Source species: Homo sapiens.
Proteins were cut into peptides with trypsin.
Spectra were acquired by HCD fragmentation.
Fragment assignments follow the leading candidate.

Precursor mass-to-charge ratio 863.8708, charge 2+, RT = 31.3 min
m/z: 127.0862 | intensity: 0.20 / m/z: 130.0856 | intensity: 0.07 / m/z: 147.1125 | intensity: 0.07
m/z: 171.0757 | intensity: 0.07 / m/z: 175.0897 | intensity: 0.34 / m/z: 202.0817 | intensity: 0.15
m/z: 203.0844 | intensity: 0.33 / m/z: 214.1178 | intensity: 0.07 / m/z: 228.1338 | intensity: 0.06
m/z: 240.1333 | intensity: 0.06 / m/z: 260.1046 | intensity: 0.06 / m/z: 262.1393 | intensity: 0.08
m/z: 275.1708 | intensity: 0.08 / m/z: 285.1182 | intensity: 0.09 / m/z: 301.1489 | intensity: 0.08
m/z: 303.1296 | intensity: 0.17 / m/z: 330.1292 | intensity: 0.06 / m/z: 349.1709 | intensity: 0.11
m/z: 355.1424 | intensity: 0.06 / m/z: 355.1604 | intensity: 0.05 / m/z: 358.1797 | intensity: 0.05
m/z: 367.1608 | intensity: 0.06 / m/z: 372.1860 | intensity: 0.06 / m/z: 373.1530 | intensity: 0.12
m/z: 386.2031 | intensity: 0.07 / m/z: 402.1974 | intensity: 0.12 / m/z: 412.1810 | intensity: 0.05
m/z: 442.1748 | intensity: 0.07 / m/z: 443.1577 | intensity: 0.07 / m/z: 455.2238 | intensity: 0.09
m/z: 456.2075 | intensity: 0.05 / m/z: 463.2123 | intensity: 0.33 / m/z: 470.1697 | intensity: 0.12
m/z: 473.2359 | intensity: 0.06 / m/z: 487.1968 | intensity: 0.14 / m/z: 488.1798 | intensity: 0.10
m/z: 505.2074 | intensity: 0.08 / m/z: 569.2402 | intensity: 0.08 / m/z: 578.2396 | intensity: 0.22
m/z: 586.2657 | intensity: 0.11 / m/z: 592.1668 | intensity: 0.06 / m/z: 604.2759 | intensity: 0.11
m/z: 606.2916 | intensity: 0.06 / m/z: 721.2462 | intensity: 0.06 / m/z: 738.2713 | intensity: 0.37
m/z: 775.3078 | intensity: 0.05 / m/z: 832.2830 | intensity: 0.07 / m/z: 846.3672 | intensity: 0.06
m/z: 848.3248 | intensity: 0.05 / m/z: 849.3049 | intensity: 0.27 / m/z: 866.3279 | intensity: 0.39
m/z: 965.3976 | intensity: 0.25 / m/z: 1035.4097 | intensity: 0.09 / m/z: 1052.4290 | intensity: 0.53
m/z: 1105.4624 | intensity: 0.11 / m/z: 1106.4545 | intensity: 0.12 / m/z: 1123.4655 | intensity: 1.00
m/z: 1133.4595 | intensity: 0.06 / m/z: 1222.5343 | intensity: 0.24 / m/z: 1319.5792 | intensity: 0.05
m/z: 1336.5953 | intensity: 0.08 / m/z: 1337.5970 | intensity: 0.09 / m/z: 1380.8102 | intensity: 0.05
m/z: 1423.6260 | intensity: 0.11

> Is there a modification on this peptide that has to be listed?
Yes. Reportable: carbamidomethylation on C11.

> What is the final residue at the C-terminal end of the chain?
K, that is, lysine.

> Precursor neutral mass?
1725.727 Da, where the mass equals 2 times (m/z − 1.00728).

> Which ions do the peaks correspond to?
m/z 130.0856: y1-NH3
m/z 147.1125: y1
m/z 175.0897: a2
m/z 202.0817: internal SN
m/z 203.0844: b2
m/z 214.1178: internal NV
m/z 228.1338: internal VQ
m/z 262.1393: y2
m/z 285.1182: internal TSN-H2O
m/z 301.1489: internal SNV
m/z 303.1296: internal TSN
m/z 349.1709: y3
m/z 372.1860: internal SNVA
m/z 373.1530: b4-H2O
m/z 386.2031: internal ASVQ
m/z 402.1974: internal TSNV
m/z 463.2123: y4
m/z 487.1968: b5-H2O
m/z 488.1798: b5-NH3
m/z 505.2074: b5
m/z 578.2396: y5
m/z 586.2657: b6-H2O
m/z 604.2759: b6
m/z 721.2462: y6-NH3
m/z 738.2713: y6
m/z 848.3248: y7-H2O
m/z 849.3049: y7-NH3
m/z 866.3279: y7
m/z 965.3976: y8
m/z 1035.4097: y9-NH3
m/z 1052.4290: y9
m/z 1105.4624: y10-H2O
m/z 1123.4655: y10
m/z 1222.5343: y11

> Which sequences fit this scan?
- AMTSNVASVQC(+57.02)DNSDK	confident, 99%